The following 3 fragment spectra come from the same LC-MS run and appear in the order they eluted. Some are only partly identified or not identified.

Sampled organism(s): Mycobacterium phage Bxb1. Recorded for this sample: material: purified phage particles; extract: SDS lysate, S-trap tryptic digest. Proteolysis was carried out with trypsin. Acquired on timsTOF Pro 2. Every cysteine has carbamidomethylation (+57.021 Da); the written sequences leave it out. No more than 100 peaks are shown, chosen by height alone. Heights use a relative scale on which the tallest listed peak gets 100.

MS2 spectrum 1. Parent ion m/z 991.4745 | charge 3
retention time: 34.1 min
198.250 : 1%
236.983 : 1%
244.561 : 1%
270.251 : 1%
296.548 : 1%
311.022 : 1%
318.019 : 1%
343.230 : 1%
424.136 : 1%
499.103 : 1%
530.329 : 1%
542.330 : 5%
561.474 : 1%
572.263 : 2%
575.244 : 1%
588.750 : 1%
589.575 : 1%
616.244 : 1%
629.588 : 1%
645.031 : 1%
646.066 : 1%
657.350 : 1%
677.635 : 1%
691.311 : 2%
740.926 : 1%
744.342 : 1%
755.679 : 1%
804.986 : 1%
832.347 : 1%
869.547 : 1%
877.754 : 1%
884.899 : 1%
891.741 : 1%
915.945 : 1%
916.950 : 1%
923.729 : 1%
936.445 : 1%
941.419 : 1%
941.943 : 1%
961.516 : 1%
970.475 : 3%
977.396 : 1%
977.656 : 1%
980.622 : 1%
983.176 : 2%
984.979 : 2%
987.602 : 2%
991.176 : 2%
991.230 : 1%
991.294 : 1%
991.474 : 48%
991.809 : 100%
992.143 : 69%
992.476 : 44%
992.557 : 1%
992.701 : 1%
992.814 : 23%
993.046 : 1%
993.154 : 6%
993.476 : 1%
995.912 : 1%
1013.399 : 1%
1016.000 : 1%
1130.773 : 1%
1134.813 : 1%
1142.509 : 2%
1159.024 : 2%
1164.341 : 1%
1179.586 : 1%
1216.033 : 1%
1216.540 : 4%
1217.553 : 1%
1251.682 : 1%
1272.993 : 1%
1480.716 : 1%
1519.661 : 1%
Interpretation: GFSADHSQIAQTKDTM(ox)FTGYLDPVQAK (prob. 0.60)
Explained peaks: 542.33: y5; 657.35: y6; 915.95: y16 2+; 941.42: b17 2+; 991.47: precursor 3+; 991.81: precursor 3+ 13C; 992.14: precursor 3+ 13C2; 992.48: precursor 3+ 13C3; 1142.51: b11; 1179.59: y21 2+; 1216.03: b22 2+

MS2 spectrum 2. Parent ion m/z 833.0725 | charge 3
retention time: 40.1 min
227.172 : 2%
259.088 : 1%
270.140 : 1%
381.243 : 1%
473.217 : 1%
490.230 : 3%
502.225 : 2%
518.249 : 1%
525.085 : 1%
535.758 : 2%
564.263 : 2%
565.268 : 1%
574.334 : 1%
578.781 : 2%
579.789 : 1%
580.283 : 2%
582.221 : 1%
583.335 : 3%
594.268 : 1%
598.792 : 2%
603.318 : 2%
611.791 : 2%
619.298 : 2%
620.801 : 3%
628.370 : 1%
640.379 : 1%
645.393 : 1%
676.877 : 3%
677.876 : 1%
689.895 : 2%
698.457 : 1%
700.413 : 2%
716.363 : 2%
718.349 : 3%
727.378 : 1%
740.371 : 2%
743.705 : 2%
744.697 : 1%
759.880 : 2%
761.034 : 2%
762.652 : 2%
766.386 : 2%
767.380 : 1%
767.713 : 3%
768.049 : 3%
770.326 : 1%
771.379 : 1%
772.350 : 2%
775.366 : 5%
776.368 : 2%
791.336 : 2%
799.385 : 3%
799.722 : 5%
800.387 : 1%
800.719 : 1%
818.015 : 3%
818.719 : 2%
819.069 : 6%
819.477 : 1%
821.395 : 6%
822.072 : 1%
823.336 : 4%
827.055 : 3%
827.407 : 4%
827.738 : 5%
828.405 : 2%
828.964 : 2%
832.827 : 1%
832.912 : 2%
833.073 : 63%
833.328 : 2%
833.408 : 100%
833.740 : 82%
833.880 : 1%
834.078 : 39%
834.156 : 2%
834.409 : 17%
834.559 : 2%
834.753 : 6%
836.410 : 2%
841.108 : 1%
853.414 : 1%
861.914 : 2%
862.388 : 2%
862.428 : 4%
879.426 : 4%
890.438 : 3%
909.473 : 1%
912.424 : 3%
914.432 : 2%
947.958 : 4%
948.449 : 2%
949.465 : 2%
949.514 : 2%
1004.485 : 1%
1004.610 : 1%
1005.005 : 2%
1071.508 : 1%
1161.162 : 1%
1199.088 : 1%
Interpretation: TPAGYLHSVTETLGASHGPSPFDR (prob. 0.95)
Explained peaks: 270.14: b3; 490.23: b5; 535.76: y10 2+; 564.26: y11 2+; 578.78: b11 2+; 603.32: b6; 611.79: y12-H2O 2+; 620.80: y12 2+; 718.35: y6; 740.37: b7; 775.37: y7; 776.37: y7 13C; 827.06: precursor-H2O 3+; 827.41: b8; 828.41: b8 13C; 833.07: precursor 3+; 833.41: precursor 3+ 13C; 833.74: precursor 3+ 13C2; 834.08: precursor 3+ 13C3; 861.91: b17 2+; 879.43: y17 2+; 890.44: b18 2+; 912.42: y8; 947.96: y18 2+; 1004.49: y19 2+

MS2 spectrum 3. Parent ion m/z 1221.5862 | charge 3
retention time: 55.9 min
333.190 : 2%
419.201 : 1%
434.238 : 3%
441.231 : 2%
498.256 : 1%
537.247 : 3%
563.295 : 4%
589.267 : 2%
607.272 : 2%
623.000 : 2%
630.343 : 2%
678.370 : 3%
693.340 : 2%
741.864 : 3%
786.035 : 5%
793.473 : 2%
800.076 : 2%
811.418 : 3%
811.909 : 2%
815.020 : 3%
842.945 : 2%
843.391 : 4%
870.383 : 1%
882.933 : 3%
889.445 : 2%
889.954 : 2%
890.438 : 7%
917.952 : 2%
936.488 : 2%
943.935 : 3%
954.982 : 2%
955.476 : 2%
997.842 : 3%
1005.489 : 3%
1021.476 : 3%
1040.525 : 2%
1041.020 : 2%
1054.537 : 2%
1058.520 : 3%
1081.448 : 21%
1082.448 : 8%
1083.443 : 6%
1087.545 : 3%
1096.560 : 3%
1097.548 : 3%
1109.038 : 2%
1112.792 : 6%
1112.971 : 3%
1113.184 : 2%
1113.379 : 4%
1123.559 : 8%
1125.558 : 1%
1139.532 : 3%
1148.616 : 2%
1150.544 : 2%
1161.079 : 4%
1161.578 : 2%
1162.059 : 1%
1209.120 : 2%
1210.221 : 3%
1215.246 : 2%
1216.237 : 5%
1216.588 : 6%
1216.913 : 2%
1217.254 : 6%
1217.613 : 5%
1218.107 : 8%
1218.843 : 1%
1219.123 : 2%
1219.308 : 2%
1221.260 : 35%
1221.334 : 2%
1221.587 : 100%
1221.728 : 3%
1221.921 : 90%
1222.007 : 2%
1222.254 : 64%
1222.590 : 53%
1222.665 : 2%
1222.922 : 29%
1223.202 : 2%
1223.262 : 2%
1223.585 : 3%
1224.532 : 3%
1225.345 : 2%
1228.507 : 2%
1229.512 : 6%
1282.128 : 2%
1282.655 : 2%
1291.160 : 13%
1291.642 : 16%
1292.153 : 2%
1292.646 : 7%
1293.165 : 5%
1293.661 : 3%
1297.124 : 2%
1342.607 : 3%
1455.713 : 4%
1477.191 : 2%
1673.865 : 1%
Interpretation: ETFGTAPTSLAFNLGSM(ox)QGDLSGLQTSLESTATASR (prob. 0.90)
Explained peaks: 333.19: y3; 434.24: y4; 589.27: b6-H2O; 607.27: b6; 693.34: y7; 811.42: y16 2+; 1005.49: b10; 1058.52: b11-H2O; 1123.56: y11; 1221.59: precursor 3+; 1221.92: precursor 3+ 13C; 1222.25: precursor 3+ 13C2; 1222.59: precursor 3+ 13C3